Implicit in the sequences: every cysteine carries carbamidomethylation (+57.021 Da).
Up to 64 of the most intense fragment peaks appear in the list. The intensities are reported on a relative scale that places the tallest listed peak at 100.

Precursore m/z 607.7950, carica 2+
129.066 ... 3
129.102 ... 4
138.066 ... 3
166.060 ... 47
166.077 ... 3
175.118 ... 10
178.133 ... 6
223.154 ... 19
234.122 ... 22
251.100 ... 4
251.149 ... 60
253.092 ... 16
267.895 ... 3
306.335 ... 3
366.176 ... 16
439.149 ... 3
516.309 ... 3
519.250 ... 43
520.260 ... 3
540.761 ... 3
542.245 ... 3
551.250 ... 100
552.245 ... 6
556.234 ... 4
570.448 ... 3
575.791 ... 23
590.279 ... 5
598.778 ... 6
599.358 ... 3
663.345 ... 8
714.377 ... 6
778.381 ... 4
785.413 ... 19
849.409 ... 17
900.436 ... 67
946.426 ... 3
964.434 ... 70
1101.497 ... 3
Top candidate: IHDADM[Oxidation]LVER
How sure: high
Elemental formula: C50H83N15O18S
Theoretical neutral mass: 1213.5761 Da
Error: -0.6 ppm
Cleavages seen: 7 of 9
Source protein: Aspartate--tRNA ligase, cytoplasmic (dars-1, Q03577)
Protein positions: 462-471
Order taken from the database: L7-E9
Assigned peaks:
129.066 ... 3 = unknown
129.102 ... 4 = unknown
138.066 ... 3 = unknown
166.060 ... 47 = unknown
166.077 ... 3 = unknown
175.118 ... 10 = y1+
178.133 ... 6 = unknown
223.154 ... 19 = a2+
234.122 ... 22 = unknown
251.100 ... 4 = unknown
251.149 ... 60 = b2+
253.092 ... 16 = HD internal
267.895 ... 3 = unknown
306.335 ... 3 = unknown
366.176 ... 16 = b3+
439.149 ... 3 = unknown
516.309 ... 3 = y4+
519.250 ... 43 = y9-CH4SO++
520.260 ... 3 = unknown
540.761 ... 3 = unknown
542.245 ... 3 = y9-H2O++
551.250 ... 100 = y9++
552.245 ... 6 = b5+
556.234 ... 4 = unknown
570.448 ... 3 = unknown
575.791 ... 23 = p-CH4SO++
590.279 ... 5 = unknown
598.778 ... 6 = unknown
599.358 ... 3 = unknown
663.345 ... 8 = y5+
714.377 ... 6 = y6-CH4SO+
778.381 ... 4 = y6+
785.413 ... 19 = y7-CH4SO+
849.409 ... 17 = y7+
900.436 ... 67 = y8-CH4SO+
946.426 ... 3 = y8-H2O+
964.434 ... 70 = y8+
1101.497 ... 3 = y9+

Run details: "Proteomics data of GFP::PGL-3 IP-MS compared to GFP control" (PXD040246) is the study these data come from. The sample derives from Caenorhabditis elegans. Immunoprecipitation-mass spectrometry was used to identify protein components of PGL granules in heat-stressed Caenorhabditis elegans embryos. GFP::PGL-3 was pulled down with GFP-Trap beads from extracts of embryos grown at 26 °C and compared with a GFP-only control pull-down. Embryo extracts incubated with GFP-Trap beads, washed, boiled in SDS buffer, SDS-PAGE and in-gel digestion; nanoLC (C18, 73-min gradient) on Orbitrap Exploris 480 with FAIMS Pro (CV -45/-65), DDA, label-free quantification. Sample conditions: material: embryos; treatment: heat stress (26 °C); extract: GFP-Trap immunoprecipitation. Proteolytic enzyme: trypsin. Mass spectrometer Orbitrap Exploris 480, fragmentation HCD.